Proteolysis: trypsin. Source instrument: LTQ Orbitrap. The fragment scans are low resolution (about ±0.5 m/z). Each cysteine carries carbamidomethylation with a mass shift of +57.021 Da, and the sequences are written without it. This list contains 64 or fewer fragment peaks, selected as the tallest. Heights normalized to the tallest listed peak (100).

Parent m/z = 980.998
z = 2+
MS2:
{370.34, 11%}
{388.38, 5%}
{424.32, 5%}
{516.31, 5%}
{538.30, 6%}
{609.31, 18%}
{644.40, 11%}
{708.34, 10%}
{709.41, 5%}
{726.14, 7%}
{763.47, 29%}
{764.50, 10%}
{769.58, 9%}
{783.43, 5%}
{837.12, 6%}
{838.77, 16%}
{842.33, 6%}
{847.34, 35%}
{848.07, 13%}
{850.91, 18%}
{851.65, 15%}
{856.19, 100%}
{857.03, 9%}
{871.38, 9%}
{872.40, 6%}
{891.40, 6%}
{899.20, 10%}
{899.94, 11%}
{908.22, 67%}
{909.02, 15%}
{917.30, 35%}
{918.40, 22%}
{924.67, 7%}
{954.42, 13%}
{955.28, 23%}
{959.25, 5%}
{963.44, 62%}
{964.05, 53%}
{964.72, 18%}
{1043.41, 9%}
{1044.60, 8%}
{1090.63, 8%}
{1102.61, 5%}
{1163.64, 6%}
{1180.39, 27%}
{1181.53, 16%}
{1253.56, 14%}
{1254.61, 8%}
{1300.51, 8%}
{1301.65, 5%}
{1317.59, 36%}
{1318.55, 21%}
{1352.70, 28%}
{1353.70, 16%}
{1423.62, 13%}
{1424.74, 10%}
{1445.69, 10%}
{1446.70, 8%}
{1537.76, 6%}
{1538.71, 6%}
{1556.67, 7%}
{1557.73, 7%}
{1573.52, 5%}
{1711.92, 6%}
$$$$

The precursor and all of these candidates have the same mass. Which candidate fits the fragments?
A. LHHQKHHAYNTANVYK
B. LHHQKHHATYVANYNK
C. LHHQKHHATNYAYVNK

B fits best.

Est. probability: 0.99
Assignments:
370.34 → b3-H2O
388.38 → b3
424.32 → y3
516.31 → b4
538.30 → y4
609.31 → y5
644.40 → b5
708.34 → y6
709.41 → y6 M+1
763.47 → b6-H2O
764.50 → b6-H2O M+1
769.58 → b13 2+
850.91 → b14 2+
856.19 → y14 2+
871.38 → y7
872.40 → y7 M+1
908.22 → b15 2+
924.67 → y15 2+
954.42 → y8-H2O
1043.41 → y9
1090.63 → b9
1163.64 → y10-NH3
1180.39 → y10
1181.53 → y10 M+1
1253.56 → b10
1254.61 → b10 M+1
1300.51 → y11-NH3
1301.65 → y11-NH3 M+1
1317.59 → y11
1318.55 → y11 M+1
1352.70 → b11
1353.70 → b11 M+1
1423.62 → b12
1424.74 → b12 M+1
1445.69 → y12
1446.70 → y12 M+1
1537.76 → b13
1538.71 → b13 M+1
1556.67 → y13-NH3
1557.73 → y13-NH3 M+1